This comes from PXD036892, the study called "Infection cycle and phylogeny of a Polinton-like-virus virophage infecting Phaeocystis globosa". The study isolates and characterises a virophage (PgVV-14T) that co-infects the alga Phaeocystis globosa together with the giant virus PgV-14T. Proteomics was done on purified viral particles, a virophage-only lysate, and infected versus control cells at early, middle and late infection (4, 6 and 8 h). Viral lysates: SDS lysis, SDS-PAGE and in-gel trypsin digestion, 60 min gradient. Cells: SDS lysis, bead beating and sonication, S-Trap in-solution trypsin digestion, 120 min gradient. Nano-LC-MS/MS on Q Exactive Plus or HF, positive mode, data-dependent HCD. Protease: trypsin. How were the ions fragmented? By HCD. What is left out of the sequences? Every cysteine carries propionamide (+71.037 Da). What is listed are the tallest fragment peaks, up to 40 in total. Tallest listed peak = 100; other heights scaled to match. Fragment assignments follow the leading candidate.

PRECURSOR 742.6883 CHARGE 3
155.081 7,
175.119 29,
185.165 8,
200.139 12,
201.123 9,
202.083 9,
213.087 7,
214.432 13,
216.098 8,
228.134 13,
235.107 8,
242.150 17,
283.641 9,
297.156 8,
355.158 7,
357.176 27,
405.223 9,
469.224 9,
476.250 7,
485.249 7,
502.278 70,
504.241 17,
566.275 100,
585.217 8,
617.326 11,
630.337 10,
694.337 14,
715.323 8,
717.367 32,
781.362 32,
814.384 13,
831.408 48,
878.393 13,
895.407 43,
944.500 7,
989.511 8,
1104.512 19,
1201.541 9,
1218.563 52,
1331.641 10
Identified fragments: none made
Proposed peptides: no reliable match
Neutral mass: 2225.043 Da